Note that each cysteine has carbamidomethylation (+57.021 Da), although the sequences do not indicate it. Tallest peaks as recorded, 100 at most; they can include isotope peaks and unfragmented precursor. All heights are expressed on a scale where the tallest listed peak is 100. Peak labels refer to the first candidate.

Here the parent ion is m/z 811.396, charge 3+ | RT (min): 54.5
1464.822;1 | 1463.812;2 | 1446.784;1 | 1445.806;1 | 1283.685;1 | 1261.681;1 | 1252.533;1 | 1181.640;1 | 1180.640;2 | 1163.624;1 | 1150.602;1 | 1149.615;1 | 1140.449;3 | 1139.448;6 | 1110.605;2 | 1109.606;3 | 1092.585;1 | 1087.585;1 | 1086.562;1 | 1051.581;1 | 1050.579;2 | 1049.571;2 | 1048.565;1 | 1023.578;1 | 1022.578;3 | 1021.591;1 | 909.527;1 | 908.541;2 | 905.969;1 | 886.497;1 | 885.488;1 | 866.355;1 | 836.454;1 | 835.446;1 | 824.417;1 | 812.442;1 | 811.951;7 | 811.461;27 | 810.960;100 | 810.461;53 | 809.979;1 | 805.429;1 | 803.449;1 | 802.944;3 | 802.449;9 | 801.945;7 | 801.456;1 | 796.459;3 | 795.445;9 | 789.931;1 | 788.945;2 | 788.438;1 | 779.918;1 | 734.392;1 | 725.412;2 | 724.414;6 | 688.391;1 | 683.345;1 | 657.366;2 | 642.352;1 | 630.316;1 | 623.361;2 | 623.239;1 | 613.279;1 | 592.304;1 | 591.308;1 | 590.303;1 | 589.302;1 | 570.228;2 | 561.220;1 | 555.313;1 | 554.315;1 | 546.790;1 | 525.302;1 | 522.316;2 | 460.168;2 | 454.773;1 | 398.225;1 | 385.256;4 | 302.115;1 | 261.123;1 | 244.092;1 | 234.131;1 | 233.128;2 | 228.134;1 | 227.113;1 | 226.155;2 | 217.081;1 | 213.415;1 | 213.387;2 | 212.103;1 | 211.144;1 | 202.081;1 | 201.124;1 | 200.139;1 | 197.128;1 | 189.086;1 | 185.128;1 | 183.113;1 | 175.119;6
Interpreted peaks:
175.119  y1 +R
385.256  y3 +PI
522.316  y4 +H
623.361  y5 +T
724.414  y6 +T
795.445  y7 +A
398.225  y7++
908.541  y8 +L
454.773  y8++
1022.578  y9 +N
1109.606  y10 +S
1180.640  y11 +A
217.081  b2 +SE
460.168  b4 +QD
623.239  b5 +Y
866.355  b7 +KD
1139.448  b10 +ASD
570.228  b10++
1252.533  b11 +I
1092.585  y10-NH3
546.790  y10-NH3++
1163.624  y11-NH3
561.220  b10-H2O++
189.086  a2
185.128  internal-IA
200.139  internal-NL-CO
202.081  internal-SN
211.144  internal-PI
228.134  internal-NL
244.092  internal-QD
725.412  y6 M+1
1023.578  y9 M+1
1110.605  y10 M+1
1140.449  b10 M+1
1181.640  y11 M+1
Peptide: SEQDYKDASDIASNLATTHPIR - 0.99
Mods: none; Elemental formula: C102H162N30O39; Theoretical neutral mass: 2431.1615 Da; Share of listed intensity explained: 22%; Backbone bonds with an ion: 15 of 21; From protein: 14-3-3 domain-containing protein (DPMN_086258, A0A9D3YH81)

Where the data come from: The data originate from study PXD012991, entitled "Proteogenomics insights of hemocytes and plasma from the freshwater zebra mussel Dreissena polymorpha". The sample analysed here came from Dreissena polymorpha. Enzymatic digestion was performed using trypsin. The instrument used was Q Exactive.